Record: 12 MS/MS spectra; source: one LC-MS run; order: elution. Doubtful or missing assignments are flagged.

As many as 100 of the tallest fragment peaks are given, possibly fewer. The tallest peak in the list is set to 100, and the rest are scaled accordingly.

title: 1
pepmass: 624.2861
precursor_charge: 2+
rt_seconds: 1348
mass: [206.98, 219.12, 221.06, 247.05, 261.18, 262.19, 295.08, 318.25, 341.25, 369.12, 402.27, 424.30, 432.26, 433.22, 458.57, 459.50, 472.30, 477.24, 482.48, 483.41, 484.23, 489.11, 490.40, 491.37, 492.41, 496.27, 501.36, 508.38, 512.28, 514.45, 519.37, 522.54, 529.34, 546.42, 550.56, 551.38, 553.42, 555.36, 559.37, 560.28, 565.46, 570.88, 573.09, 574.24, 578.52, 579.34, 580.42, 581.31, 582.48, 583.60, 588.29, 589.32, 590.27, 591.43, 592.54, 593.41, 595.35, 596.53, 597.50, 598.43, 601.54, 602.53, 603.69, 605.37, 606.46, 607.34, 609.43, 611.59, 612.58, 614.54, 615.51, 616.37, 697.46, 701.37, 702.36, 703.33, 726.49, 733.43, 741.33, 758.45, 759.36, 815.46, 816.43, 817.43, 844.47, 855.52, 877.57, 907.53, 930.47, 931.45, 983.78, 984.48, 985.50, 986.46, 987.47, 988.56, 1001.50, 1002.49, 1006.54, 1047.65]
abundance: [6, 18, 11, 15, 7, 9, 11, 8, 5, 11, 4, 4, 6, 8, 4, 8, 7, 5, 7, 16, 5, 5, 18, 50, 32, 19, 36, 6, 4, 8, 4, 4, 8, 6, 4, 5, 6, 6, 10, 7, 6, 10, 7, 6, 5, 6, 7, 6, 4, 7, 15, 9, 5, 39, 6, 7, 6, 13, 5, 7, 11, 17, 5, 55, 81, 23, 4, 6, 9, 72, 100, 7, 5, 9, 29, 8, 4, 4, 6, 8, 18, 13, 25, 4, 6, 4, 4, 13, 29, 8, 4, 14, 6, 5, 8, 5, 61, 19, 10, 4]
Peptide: FVANGGPN[Deamidated]GGDGGK
Confidence: 0.95
Molecular formula: C52H78N16O20 | Mass error: -0.1 ppm | Cleavages seen: 9 of 13
Peak annotations: a2 at 219.12; y3 at 261.18; b3 at 318.25; b4 at 432.26; y5 at 433.22; y6 at 490.40; y12++ at 501.36; b6-NH3 at 529.34; b6 at 546.42; y7-NH3 at 588.29; y7 at 605.37; parent-H2O++ at 615.51; y8 at 702.36; y8 M+1 at 703.33; b8 at 758.45; y9 at 759.36; b9 at 815.46; y10 at 816.43; y10 M+1 at 817.43; a10 at 844.47; b10-NH3 at 855.52; y11 at 930.47; y11 M+1 at 931.45; y12-NH3 at 984.48; y12-NH3 M+1 at 985.50; b11 at 987.47; b11 M+1 at 988.56; y12 at 1001.50; y12 M+1 at 1002.49

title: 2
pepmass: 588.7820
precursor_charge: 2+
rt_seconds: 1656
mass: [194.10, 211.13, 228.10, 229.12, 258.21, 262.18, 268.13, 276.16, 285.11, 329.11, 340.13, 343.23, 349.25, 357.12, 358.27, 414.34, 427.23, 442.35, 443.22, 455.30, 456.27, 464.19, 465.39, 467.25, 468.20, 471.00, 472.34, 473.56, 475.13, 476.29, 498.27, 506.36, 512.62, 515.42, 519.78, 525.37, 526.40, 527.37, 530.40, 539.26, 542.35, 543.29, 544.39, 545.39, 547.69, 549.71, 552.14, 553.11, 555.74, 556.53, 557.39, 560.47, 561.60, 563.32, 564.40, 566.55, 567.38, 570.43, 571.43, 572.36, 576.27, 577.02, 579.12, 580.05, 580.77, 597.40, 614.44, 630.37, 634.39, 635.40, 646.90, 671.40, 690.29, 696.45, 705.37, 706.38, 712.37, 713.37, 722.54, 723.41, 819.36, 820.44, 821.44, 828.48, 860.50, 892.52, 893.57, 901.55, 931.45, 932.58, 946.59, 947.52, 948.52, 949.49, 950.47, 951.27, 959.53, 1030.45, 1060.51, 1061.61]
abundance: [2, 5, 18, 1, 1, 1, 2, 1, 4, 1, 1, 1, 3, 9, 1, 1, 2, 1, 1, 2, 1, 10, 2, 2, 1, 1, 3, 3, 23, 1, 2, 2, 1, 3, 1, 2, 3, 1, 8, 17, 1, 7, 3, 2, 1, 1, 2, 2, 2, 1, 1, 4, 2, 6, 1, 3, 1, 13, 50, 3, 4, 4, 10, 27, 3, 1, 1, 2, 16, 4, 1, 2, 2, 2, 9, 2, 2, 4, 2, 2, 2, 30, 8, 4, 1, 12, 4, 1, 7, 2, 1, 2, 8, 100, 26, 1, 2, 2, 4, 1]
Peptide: VQEN[Deamidated]AAVDMAK
Confidence: 0.98
Molecular formula: C48H81N13O19S | Mass error: +0.2 ppm | Cleavages seen: 9 of 10
Peak annotations: b2-NH3 at 211.13; b2 at 228.10; y3 at 349.25; b3 at 357.12; b3 M+1 at 358.27; b4-NH3 at 455.30; y4 at 464.19; y4 M+1 at 465.39; b4 at 472.34; y9++ at 475.13; b5-H2O at 525.37; y10++ at 539.26; b5 at 543.29; b5 M+1 at 544.39; y5 at 563.32; y5 M+1 at 564.40; parent-H2O++ at 580.05; y6 at 634.39; y6 M+1 at 635.40; y7 at 705.37; y7 M+1 at 706.38; b7 at 713.37; y8 at 820.44; y8 M+1 at 821.44; b8 at 828.48; y9 at 949.49; y9 M+1 at 950.47; b9 at 959.53; y10-NH3 at 1060.51; y10-NH3 M+1 at 1061.61

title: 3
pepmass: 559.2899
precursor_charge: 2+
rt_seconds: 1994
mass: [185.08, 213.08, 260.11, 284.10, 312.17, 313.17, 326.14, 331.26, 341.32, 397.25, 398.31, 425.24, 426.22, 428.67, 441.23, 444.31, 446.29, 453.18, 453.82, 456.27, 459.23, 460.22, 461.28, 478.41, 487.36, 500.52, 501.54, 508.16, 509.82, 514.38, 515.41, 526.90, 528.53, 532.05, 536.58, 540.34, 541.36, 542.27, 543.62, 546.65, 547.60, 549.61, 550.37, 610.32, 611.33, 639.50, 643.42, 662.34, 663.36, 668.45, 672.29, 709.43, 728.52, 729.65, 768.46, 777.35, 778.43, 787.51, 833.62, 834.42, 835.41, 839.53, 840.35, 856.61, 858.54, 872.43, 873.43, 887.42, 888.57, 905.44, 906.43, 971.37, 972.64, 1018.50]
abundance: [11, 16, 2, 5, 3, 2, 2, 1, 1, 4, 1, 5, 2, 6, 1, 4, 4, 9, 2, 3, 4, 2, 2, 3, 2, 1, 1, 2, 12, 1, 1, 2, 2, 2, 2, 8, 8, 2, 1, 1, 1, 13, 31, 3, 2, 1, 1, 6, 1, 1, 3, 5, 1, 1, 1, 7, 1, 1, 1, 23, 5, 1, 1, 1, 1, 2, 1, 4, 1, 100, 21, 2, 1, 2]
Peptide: VLAGDTDN[Deamidated]ALK
Confidence: 0.99
Molecular formula: C47H80N12O19 | Mass error: -0.9 ppm | Cleavages seen: 7 of 10
Peak annotations: a2 at 185.08; b2 at 213.08; b3 at 284.10; y4 at 446.29; y9++ at 453.18; b5 at 456.27; y10++ at 509.82; parent-H2O++ at 550.37; y6 at 662.34; y6 M+1 at 663.36; b7 at 672.29; y7 at 777.35; y7 M+1 at 778.43; y8 at 834.42; y8 M+1 at 835.41; y9-H2O at 887.42; y9-H2O M+1 at 888.57; y9 at 905.44; y9 M+1 at 906.43; b10 at 971.37

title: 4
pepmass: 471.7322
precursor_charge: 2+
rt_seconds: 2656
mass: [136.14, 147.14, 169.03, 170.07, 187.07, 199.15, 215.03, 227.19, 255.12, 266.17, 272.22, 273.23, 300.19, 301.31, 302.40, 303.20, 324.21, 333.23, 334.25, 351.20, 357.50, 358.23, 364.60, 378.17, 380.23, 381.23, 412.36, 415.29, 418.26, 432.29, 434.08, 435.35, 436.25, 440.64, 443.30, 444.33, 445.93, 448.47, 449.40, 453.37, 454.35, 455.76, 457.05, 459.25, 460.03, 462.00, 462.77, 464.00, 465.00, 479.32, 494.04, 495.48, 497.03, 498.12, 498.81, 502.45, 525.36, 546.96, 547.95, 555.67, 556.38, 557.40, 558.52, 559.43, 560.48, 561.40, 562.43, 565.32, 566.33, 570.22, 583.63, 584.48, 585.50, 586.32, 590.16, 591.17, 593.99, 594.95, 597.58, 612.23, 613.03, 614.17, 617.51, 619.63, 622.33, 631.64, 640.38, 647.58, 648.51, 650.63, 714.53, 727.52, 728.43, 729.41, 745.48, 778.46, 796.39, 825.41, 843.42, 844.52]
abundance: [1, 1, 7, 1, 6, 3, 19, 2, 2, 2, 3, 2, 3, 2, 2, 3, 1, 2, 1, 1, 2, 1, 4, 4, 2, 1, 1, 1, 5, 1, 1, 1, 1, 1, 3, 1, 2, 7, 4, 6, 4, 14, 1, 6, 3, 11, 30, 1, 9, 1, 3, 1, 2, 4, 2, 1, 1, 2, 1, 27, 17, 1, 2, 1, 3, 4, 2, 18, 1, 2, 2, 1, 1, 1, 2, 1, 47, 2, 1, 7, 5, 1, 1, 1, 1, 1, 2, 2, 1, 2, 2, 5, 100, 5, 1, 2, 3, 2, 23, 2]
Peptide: VDYFN[Deamidated]GVK
Confidence: 0.99
Molecular formula: C44H63N9O14 | Mass error: +0.4 ppm | Cleavages seen: 6 of 7
Peak annotations: a2 at 187.07; b2 at 215.03; y3 at 303.20; b3 at 378.17; y4 at 418.26; parent-H2O++ at 462.77; y5 at 565.32; y5 M+1 at 566.33; b5 at 640.38; y6 at 728.43; y6 M+1 at 729.41; b7 at 796.39; y7 at 843.42; y7 M+1 at 844.52

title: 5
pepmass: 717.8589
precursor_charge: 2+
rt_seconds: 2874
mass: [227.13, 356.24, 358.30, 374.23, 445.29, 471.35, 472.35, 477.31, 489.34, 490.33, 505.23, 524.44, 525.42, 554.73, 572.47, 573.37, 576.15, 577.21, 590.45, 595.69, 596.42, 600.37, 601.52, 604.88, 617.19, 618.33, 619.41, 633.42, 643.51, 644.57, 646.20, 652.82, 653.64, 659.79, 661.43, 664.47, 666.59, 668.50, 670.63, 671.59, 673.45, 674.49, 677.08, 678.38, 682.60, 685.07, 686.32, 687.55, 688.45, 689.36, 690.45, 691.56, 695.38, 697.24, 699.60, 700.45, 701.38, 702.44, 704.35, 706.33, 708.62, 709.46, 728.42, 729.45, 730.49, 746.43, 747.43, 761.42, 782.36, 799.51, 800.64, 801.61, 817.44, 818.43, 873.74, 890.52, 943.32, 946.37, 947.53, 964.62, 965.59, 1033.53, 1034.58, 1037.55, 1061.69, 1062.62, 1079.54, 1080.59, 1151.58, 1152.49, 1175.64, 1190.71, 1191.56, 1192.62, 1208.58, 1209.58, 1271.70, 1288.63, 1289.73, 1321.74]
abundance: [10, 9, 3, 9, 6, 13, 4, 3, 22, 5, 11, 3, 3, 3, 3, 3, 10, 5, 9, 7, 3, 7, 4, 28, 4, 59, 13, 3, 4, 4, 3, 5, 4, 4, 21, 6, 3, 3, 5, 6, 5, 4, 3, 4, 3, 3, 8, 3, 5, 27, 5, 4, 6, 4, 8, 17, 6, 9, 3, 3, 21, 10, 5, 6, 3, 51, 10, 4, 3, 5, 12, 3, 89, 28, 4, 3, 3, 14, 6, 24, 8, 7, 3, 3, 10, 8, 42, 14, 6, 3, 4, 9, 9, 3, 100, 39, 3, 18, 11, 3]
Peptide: IIEDFAQEN[Deamidated]NIK
Confidence: 0.55
Lower-ranked matches: IIEDFAQ[Deamidated]ENNIK (0.40)
The fragments leave the site open.
Peak annotations, taking the likeliest candidate: b2 at 227.13; b3 at 356.24; y3 at 374.23; b4 at 471.35; y4 at 489.34; y4 M+1 at 490.33; a5 at 590.45; y10++ at 604.88; y5 or b5 at 618.33; y11++ or a6 at 661.43; b6 at 689.36; b6 M+1 at 690.45; y6-H2O at 728.42; y6-NH3 at 729.45; y6-NH3 M+1 at 730.49; y6 at 746.43; y6 M+1 at 747.43; y7 at 817.44; y7 M+1 at 818.43; y8 at 964.62; y8 M+1 at 965.59; a9 at 1033.53; y9 at 1079.54; y9 M+1 at 1080.59; b10 at 1175.64; y10 at 1208.58; y10 M+1 at 1209.58; b11-NH3 at 1271.70; b11 at 1288.63; b11 M+1 at 1289.73; y11 at 1321.74

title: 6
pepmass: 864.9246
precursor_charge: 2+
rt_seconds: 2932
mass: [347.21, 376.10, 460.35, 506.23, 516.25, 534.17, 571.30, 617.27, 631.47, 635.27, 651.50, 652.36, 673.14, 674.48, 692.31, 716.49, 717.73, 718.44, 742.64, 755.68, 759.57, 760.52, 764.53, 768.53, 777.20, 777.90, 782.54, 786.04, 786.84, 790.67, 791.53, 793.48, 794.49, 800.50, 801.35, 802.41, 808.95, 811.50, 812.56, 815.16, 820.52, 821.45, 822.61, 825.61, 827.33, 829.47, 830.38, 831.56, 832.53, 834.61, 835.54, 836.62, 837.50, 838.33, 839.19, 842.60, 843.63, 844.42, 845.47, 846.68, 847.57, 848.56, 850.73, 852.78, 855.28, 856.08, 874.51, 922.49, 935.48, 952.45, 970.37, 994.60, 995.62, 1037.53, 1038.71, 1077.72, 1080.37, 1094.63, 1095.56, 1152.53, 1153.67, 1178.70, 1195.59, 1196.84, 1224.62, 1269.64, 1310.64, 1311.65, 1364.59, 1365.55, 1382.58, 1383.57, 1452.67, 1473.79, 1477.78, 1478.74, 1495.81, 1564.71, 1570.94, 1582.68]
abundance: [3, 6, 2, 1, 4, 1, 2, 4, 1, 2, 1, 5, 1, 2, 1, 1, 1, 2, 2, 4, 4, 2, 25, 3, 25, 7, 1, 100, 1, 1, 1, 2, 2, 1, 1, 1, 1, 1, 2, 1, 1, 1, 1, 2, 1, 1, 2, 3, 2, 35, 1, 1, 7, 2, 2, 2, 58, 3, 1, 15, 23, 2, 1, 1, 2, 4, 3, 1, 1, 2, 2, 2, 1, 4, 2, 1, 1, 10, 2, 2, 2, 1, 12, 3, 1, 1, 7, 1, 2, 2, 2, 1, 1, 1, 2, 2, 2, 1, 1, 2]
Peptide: GTPYDTGYDQK[Carbamyl]ILSK
Confidence: 0.90
Molecular formula: C76H117N19O27 | Mass error: -1.1 ppm | Cleavages seen: 9 of 14
Peak annotations: y3 at 347.21; b5-H2O at 516.25; b6-H2O at 617.27; b6 at 635.27; y6 at 759.57; y6 M+1 at 760.52; y13-H2O++ at 777.20; y13++ at 786.04; b8 at 855.28; parent-H2O++ at 856.08; y7 at 874.51; b9 at 970.37; y8 at 1037.53; y8 M+1 at 1038.71; y9 at 1094.63; y9 M+1 at 1095.56; y10 at 1195.59; y11 at 1310.64; y11 M+1 at 1311.65; b12-H2O at 1364.59; b12 at 1382.58; b12 M+1 at 1383.57; b13-H2O at 1477.78; b13-NH3 at 1478.74; b13 at 1495.81

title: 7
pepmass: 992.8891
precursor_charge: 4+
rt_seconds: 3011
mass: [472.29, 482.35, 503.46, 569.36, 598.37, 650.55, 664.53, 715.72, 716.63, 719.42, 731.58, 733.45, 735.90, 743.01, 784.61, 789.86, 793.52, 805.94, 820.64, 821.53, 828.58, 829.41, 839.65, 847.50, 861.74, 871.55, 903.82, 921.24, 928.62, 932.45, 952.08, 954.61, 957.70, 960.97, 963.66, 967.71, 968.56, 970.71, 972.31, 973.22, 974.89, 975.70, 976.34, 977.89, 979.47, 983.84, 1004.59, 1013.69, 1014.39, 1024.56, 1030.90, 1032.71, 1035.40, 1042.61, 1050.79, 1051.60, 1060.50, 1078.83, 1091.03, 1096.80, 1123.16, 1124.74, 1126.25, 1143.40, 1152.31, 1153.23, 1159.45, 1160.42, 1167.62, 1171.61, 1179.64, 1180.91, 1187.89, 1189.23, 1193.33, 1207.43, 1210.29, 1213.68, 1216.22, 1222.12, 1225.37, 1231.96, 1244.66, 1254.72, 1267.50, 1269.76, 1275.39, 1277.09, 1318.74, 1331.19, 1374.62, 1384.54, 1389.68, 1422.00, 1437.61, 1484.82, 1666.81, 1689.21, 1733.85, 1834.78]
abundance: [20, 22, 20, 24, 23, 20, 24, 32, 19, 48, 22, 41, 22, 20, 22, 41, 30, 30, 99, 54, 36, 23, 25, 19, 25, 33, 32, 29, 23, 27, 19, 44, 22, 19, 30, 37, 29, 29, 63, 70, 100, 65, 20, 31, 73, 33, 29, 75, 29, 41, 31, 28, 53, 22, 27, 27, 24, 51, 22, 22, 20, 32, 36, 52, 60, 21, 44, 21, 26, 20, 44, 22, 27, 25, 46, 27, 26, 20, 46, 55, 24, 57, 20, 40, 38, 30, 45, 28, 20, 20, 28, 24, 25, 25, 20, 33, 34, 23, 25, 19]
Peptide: EETTEEETTEEETGAEETGEETGSEDN[Deamidated]GSSEAVTDMK
Confidence: 0.60
Peak annotations: y6 at 664.53; b6 at 719.42; y14++ at 735.90; y7 at 793.52; y9 at 967.71; y9 M+1 at 968.56; y19++ at 972.31; b18-H2O++ at 1004.59; b18++ at 1013.69; y10 at 1024.56; y22++ at 1152.31; b10 at 1179.64; y23++ at 1187.89; y24++ at 1216.22; y12 at 1254.72; y26++ at 1331.19; b12 at 1437.61; b15 at 1666.81

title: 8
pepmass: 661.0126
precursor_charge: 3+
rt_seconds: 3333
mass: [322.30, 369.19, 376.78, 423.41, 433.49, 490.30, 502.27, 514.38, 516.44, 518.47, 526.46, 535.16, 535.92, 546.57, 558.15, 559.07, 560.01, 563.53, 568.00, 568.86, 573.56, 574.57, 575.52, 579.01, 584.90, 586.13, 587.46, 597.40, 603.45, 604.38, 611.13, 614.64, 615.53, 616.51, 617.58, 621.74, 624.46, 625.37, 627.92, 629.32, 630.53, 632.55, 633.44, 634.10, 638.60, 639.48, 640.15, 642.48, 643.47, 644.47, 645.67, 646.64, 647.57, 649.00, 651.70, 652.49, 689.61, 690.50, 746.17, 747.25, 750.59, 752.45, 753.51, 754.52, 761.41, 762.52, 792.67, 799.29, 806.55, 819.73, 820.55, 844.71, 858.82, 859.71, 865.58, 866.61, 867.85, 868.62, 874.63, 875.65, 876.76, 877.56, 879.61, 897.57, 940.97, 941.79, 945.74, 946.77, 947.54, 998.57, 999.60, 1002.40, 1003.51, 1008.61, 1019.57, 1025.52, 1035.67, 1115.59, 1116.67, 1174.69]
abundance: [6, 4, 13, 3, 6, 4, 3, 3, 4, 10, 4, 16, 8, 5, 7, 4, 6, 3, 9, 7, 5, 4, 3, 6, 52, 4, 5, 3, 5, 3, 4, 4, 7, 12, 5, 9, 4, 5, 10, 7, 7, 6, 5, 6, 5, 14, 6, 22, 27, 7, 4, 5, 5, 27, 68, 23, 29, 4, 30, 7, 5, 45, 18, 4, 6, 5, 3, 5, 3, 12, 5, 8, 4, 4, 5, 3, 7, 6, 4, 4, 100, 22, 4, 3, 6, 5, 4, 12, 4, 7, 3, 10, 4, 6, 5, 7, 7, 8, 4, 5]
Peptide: VENM[Oxidation]INEVGLLPEHLTR as its M+1 isotope
Confidence: 0.99
Molecular formula: C85H142N24O28S | Cleavages seen: 11 of 16
Peak annotations: y6++ at 376.78; y9++ at 518.47; y4 at 526.46; y10++ at 568.00; y15+++ at 584.90; y16+++ at 627.92; y12++ at 689.61; y13++ at 746.17; y6 at 752.45; y6 M+1 at 753.51; y14++ at 819.73; y7 at 865.58; y7 M+1 at 866.61; y15++ at 876.76; b9 at 1002.40; b9 M+1 at 1003.51; y9 at 1035.67; b10 at 1115.59; b10 M+1 at 1116.67

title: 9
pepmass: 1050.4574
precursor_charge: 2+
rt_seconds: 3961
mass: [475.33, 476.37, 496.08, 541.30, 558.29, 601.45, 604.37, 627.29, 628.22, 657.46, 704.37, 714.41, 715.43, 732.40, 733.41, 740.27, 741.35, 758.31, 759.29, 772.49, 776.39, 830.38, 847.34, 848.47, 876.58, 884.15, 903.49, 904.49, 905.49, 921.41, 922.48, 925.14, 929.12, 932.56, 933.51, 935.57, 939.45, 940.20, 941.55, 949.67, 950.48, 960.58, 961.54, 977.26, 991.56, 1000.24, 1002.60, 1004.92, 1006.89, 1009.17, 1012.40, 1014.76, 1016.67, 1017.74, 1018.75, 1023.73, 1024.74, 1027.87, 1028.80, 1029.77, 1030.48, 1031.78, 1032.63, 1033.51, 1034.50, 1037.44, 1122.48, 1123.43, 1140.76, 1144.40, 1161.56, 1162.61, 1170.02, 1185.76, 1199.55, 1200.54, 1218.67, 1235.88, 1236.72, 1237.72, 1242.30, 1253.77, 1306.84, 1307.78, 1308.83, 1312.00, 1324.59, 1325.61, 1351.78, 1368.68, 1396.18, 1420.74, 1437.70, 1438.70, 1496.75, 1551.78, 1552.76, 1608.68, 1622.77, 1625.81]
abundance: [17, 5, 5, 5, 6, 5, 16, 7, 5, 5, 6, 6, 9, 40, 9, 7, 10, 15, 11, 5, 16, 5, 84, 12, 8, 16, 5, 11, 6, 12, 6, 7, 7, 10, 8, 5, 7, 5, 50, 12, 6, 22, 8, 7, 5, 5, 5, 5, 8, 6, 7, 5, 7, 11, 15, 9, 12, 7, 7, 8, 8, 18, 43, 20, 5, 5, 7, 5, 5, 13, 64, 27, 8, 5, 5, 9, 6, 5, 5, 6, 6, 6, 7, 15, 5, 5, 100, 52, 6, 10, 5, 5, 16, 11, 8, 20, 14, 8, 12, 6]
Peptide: SMN[Deamidated]GSANIYNSIDQEWNR
Confidence: 0.90
Molecular formula: C87H130N26O33S | Mass error: -0.6 ppm | Cleavages seen: 12 of 17
Peak annotations: y3 at 475.33; y3 M+1 at 476.37; y4 at 604.37; y5-H2O at 714.41; y5-NH3 at 715.43; y5 at 732.40; y5 M+1 at 733.41; b8-H2O at 758.31; b8 at 776.39; y6-NH3 at 830.38; y6 at 847.34; y6 M+1 at 848.47; y15++ at 884.15; b9-H2O at 921.41; y16-H2O++ at 932.56; b9 at 939.45; y16++ at 941.55; y7 at 960.58; y7 M+1 at 961.54; y8-NH3 at 1030.48; b11-H2O at 1122.48; y9 at 1161.56; y9 M+1 at 1162.61; y10 at 1324.59; y10 M+1 at 1325.61; b13 at 1368.68; y11-NH3 at 1420.74; y11 at 1437.70; y11 M+1 at 1438.70; b14 at 1496.75; y12 at 1551.78; y12 M+1 at 1552.76; b15-NH3 at 1608.68; y13 at 1622.77; b15 at 1625.81

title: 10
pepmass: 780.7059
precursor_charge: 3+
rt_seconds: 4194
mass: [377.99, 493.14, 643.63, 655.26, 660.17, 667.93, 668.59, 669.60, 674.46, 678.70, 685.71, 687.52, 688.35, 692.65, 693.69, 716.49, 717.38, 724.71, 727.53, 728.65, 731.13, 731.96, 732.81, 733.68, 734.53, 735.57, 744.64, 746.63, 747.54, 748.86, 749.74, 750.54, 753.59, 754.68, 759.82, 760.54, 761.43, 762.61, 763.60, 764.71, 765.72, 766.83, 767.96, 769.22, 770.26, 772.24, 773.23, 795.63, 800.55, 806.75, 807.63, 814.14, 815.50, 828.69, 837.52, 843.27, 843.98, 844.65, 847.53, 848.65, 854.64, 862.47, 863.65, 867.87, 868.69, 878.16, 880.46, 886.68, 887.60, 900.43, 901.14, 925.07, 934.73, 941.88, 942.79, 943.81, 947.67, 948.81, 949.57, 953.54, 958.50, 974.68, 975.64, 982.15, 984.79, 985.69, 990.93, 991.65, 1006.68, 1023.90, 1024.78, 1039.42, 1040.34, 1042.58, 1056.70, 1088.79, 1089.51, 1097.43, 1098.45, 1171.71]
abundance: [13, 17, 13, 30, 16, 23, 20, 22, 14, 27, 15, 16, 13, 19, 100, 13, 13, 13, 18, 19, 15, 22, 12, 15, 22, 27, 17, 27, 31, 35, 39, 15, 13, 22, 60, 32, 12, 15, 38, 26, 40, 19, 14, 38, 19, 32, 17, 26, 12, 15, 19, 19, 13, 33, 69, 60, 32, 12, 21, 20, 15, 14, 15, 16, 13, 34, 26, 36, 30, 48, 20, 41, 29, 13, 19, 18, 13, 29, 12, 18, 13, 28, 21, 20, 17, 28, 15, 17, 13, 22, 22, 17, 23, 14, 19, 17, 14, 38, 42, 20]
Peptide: FDDYWDKEN[Deamidated]AAHIQNVVFK
Confidence: 0.55
Lower-ranked matches: FDDYWDKENAAHIQN[Deamidated]VVFK (0.20); FDDYWDKENAAHIQ[Deamidated]NVVFK (0.15)
The fragments leave the site open.
Peak annotations, taking the likeliest candidate: b3 at 377.99; y16+++ at 655.26; y17+++ at 693.69; y6 at 734.53; b12++ at 747.54; y13++ at 749.74; y14++ at 807.63; y7 at 847.53; b14++ at 867.87; y15++ at 900.43; b15++ at 925.07; b16++ at 974.68; y16++ at 982.15; y17++ at 1039.42; b18++ or y18++ at 1097.43

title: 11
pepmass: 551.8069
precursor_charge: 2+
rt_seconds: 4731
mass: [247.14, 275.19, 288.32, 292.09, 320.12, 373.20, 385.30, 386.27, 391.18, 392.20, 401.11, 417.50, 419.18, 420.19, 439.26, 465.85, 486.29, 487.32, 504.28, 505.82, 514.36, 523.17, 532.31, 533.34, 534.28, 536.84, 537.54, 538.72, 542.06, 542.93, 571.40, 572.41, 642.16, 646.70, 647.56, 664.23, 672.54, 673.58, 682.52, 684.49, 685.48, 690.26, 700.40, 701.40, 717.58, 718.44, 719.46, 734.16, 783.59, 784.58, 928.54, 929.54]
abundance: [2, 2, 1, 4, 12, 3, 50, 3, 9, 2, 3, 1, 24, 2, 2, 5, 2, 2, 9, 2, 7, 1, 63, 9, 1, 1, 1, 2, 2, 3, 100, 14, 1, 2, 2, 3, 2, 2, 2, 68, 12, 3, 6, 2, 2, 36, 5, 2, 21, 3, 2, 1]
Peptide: N[Deamidated]GFVLWPLR
Confidence: 0.99
Molecular formula: C54H79N13O12 | Mass error: +1.9 ppm | Cleavages seen: 6 of 8
Peak annotations: a3 at 292.09; b3 at 320.12; y3 at 385.30; y3 M+1 at 386.27; a4 at 391.18; b4 at 419.18; b4 M+1 at 420.19; y7++ at 465.85; a5 at 504.28; b5-H2O at 514.36; b5 at 532.31; b5 M+1 at 533.34; parent-H2O++ at 542.93; y4 at 571.40; y4 M+1 at 572.41; y5 at 684.49; y5 M+1 at 685.48; b6-H2O at 700.40; b6 at 718.44; b6 M+1 at 719.46; y6 at 783.59; y6 M+1 at 784.58; b8 at 928.54; b8 M+1 at 929.54

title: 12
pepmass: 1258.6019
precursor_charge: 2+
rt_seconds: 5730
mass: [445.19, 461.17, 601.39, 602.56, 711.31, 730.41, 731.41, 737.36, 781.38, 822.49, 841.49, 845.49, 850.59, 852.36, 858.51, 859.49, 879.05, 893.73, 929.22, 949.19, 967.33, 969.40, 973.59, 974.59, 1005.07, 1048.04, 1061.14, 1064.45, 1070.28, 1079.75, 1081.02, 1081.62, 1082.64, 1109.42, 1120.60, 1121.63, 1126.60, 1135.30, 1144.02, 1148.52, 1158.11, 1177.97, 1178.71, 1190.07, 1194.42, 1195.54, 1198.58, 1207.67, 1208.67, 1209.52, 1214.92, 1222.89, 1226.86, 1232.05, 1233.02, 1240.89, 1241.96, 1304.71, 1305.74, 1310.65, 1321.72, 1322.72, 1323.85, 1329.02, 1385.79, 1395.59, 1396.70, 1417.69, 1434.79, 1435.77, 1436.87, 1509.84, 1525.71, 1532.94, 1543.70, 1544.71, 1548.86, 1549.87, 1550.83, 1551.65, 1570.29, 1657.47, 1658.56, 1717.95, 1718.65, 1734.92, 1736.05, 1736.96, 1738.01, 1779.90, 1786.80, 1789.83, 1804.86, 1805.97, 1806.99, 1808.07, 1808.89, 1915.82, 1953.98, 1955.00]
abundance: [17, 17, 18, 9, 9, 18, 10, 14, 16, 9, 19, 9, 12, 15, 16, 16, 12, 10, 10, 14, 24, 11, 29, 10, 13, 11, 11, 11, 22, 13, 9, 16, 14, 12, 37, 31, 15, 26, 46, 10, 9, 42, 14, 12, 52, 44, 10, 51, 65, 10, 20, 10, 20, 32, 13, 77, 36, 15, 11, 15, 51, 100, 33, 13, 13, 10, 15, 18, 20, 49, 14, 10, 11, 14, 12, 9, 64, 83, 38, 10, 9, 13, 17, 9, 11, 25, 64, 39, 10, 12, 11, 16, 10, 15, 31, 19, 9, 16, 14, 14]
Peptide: VMFQGFAWN[Deamidated]LNSFDQEGVQLGK
Confidence: 0.65
Lower-ranked matches: VMFQGFAWNLN[Deamidated]SFDQEGVQLGK (0.30)
The fragments leave the site open.
Peak annotations, taking the likeliest candidate: y6 at 601.39; y6 M+1 at 602.56; y7 at 730.41; y7 M+1 at 731.41; b7 at 781.38; y8-NH3 at 841.49; y8 at 858.51; y9 at 973.59; y9 M+1 at 974.59; b9-H2O at 1064.45; y19++ at 1070.28; y10 at 1120.60; y10 M+1 at 1121.63; y20++ at 1144.02; b10-NH3 at 1178.71; y11 at 1207.67; y12-NH3 at 1304.71; y12-NH3 M+1 at 1305.74; y12 at 1321.72; b12 at 1396.70; y13 at 1434.79; b13-H2O at 1525.71; b13 at 1543.70; b13 M+1 at 1544.71; y14 at 1549.87; y14 M+1 at 1550.83; y15 at 1736.05; y15 M+1 at 1736.96; b15 at 1786.80; y16 at 1806.99; y16 M+1 at 1808.07; b16 at 1915.82; y17 at 1953.98; y17 M+1 at 1955.00

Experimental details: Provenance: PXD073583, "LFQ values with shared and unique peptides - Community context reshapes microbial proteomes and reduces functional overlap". Sample conditions: medium: YCFA medium. The proteins were cleaved with trypsin. Fragment ions were generated by CID. Fragment m/z values are accurate only to about 0.5.